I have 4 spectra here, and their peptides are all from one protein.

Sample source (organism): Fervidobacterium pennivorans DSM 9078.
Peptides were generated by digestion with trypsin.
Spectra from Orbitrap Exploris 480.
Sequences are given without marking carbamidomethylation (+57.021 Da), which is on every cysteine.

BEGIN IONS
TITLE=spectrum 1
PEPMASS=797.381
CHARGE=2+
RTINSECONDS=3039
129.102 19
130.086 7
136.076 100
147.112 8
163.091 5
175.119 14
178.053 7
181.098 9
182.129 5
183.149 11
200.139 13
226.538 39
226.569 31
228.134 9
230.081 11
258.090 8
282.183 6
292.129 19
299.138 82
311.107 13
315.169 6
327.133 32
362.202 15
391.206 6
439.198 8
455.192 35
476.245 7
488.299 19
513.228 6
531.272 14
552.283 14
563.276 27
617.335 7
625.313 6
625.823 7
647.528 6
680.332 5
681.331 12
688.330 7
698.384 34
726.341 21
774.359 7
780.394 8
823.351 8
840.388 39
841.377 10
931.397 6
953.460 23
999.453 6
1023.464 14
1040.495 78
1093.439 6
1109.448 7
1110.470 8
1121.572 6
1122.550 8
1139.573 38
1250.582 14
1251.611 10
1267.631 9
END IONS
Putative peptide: YYQVSLNYSNSQK
Confidence in the match: confident
Other candidates: -
Fragment assignments:
129.102: y1-18
130.086: y1-17
136.076: Y immonium
147.112: y1
200.139: int QV-28
228.134: int QV
292.129: int YQ
299.138: a2
327.133: b2
362.202: y3
455.192: b3
476.245: y4
563.276: y5
625.313: y11-18(2+)
726.341: y6
823.351: y7-17
840.388: y7
953.460: y8
1023.464: y9-17
1040.495: y9
1122.550: y10-17
1139.573: y10
1250.582: y11-17
1267.631: y11

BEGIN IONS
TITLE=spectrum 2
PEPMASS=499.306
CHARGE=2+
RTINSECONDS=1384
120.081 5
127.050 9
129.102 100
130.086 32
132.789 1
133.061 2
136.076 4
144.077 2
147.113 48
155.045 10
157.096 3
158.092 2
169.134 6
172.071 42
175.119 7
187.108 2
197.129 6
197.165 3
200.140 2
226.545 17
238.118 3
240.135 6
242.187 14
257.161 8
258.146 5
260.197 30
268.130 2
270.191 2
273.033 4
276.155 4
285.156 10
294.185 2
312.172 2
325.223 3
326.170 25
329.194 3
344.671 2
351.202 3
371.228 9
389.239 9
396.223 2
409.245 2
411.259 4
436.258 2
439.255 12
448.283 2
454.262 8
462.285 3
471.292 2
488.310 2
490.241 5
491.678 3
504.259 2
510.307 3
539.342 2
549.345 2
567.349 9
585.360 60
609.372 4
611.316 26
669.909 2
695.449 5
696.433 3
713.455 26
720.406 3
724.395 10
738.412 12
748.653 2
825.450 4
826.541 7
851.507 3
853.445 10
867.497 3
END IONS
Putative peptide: GNIKPVELK
Confidence in the match: confident
Other candidates: -
Fragment assignments:
129.102: y1-18
130.086: y1-17
144.077: a2
147.113: y1
155.045: b2-17
169.134: int PV-28
172.071: b2
197.129: int PV
242.187: y2-18
257.161: a3
260.197: y2
268.130: b3-17
285.156: b3
325.223: int KPV
326.170: int PVE
371.228: y3-18
389.239: y3
396.223: b4-17
439.255: int PVEL
454.262: int KPVE
462.285: y8-17(2+)
488.310: y4
510.307: b5
567.349: y5-18
585.360: y5
609.372: b6
695.449: y6-18
696.433: y6-17
713.455: y6
720.406: b7-18
738.412: b7
826.541: y7

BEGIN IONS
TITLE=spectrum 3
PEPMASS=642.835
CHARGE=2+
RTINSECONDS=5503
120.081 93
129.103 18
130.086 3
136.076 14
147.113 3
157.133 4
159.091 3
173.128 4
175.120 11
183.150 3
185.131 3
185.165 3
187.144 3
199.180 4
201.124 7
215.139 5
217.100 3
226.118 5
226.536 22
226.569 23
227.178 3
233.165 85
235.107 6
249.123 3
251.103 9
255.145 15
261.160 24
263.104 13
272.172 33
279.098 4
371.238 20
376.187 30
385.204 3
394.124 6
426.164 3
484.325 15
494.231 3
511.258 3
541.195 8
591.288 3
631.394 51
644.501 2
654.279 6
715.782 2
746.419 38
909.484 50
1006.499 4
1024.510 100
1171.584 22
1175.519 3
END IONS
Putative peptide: LFDYDFIVPR
Confidence in the match: confident
Other candidates: -
Fragment assignments:
120.081: F immonium
136.076: Y immonium
175.120: y1
233.165: a2
235.107: int FD-28
251.103: int DY-28
255.145: y2-17
261.160: b2
263.104: int FD
272.172: y2
279.098: int DY
371.238: y3
376.187: b3
394.124: int DYD
426.164: int FDY
484.325: y4
541.195: int FDYD
631.394: y5
654.279: b5
746.419: y6
909.484: y7
1006.499: y8-18
1024.510: y8
1171.584: y9

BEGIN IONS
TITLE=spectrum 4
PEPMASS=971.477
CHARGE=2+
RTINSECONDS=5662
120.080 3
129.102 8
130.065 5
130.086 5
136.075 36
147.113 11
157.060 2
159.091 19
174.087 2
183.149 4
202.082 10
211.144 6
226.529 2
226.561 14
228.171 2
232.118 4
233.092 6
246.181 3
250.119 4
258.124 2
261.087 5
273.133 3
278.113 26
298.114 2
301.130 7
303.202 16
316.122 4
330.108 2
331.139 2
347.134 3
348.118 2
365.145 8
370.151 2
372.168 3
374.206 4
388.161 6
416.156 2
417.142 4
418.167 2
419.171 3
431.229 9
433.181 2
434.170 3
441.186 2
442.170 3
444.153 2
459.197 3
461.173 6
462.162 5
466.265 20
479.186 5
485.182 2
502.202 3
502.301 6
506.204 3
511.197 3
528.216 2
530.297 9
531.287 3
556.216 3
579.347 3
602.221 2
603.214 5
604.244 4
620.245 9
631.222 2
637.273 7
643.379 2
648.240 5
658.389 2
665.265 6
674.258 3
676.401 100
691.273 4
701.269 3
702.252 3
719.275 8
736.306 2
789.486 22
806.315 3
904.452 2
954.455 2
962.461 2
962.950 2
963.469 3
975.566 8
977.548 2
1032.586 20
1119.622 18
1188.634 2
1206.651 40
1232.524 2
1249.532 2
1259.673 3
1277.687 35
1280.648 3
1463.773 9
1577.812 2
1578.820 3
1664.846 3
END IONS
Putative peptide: YNSNWASSGWLPLYGVK
Confidence in the match: confident
Other candidates: -
Fragment assignments:
129.102: y1-18
130.086: y1-17
136.075: Y immonium
147.113: y1
159.091: W immonium
174.087: int NS-28
183.149: int LP-28
202.082: int NS
211.144: int LP
228.171: y2-18
246.181: y2
250.119: a2
258.124: int WA
261.087: b2-17
273.133: int NW-28
278.113: b2
298.114: int NSN-18
301.130: int NW
303.202: y3
316.122: int NSN
331.139: int SGW
347.134: b3-18
348.118: b3-17
365.145: b3
370.151: int SNW-18
372.168: int NWA
374.206: int PLY
388.161: int SNW
431.229: int PLYG
459.197: int SNWA
461.173: b4-18
462.162: b4-17
466.265: y4
479.186: b4
502.202: int NSNW
530.297: int PLYGV
579.347: y5
637.273: a5
648.240: b5-17
665.265: b5
676.401: y6
719.275: b6-17
736.306: b6
789.486: y7
806.315: b7-17
975.566: y8
1032.586: y9
1119.622: y10
1188.634: y11-18
1206.651: y11
1249.532: b11-17
1259.673: y12-18
1277.687: y12
1463.773: y13
1577.812: y14
1578.820: y14+i
1664.846: y15

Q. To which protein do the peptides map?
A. Uncharacterized protein (Ferpe_2000, H9UEV5).

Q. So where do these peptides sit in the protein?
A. LFDYDFIVPR (79-88), YYQVSLNYSNSQK (195-207), YNSNWASSGWLPLYGVK (295-311), GNIKPVELK (462-470).

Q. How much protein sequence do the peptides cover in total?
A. The peptides include 49 of the 551 residues of the protein (9%).